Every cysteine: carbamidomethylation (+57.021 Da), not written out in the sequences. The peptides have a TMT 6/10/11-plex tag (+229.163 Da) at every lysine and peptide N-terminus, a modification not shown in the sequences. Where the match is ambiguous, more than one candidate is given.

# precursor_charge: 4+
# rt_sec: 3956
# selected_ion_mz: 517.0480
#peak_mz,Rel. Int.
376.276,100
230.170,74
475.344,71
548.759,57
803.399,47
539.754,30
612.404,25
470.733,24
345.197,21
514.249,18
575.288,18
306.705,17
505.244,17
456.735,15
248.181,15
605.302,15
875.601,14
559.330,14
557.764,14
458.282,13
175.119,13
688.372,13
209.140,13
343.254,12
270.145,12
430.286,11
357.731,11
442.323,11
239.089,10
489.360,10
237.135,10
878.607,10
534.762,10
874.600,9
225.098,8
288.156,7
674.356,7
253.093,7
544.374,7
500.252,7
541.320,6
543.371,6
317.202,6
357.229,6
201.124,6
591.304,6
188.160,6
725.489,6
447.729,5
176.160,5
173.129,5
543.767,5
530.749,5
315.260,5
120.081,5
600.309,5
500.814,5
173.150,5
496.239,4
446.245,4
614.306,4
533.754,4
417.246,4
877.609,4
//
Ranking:
  DLTEDHSSLLLHVK, 0.99
Theoretical neutral mass: 2064.1621 Da
Cleavages seen: 13 of 13
Protein's organism: Mus musculus
Neutral mass: 2064.163 Da
Order not shown by the fragments: none
Fragment annotation: 376.276 y1, 230.170 whole tag, 475.344 y2, 548.759 b8-H2O²⁺, 803.399 b5, 612.404 y3, 470.733 b6²⁺, 345.197 b1, 514.249 b7²⁺, 306.705 y3²⁺, 505.244 b7-H2O²⁺, 605.302 b9-H2O²⁺, 559.330 b3, 557.764 b8²⁺, 458.282 b2, 688.372 b4, 209.140 HV-CO internal, 270.145 SSL-H2O internal, 430.286 a2, 237.135 HV internal, 225.098 HS internal, 288.156 SSL internal, 253.093 DH internal, 541.320 b3-H2O, 317.202 a1, 201.124 SL internal, 725.489 y4, 173.129 SL-CO internal, 614.306 b9²⁺

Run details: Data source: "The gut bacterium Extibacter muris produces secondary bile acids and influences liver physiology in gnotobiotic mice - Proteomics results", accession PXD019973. Organism of origin: Mus musculus. Sample details: material: liver. Peptides were generated by digestion with trypsin. For these measurements the instrument was Q Exactive HF.